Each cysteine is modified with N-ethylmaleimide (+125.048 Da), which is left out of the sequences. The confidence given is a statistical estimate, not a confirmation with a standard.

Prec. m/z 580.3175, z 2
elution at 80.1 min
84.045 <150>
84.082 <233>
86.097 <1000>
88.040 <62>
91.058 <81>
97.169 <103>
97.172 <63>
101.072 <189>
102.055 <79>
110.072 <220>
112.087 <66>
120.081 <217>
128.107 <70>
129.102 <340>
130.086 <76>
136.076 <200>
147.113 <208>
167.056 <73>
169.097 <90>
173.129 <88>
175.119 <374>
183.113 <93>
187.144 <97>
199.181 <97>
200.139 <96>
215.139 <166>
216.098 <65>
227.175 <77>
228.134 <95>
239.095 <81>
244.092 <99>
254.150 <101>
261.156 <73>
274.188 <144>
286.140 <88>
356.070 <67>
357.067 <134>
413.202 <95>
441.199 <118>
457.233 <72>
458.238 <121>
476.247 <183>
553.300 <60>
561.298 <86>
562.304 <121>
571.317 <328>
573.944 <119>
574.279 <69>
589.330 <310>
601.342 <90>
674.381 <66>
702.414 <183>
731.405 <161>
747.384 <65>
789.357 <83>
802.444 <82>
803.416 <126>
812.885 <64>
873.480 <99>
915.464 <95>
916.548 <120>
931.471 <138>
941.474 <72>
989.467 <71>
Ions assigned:
147.113 → y1 +K
261.156 → y2 +N
476.247 → y4 +SQ
589.330 → y5 +L
702.414 → y6 +I
916.548 → y8 +TL
244.092 → b2 +QD
129.102 → y1-18
130.086 → y1-17
458.238 → y4-18
441.199 → b4-17
553.300 → b5-18
101.072 → a1
216.098 → a2
84.045 → Q-17 immonium
84.082 → K-17 immonium
86.097 → L/I immonium
88.040 → D immonium
Possible peptides:
* QDTLILSQNK: 0.99
Formula: C49H86N14O18
Bond coverage: 6 of 9
From protein: FACT complex subunit spt16 (dre4, Q8IRG6)
Protein positions: 654-663
Protein's organism: Drosophila melanogaster
Measured neutral mass: 1158.620 Da
Order not shown by the fragments: Q1-D2, T3-L4, S7-Q8

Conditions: Sample organism: Drosophila melanogaster. Conditions of this sample: strain: S2R+; material: cells; genotype: control knockdown (lacZ dsRNA). Digested with trypsin. The mass spectrometer used was Q Exactive Plus, with HCD as the fragmentation method.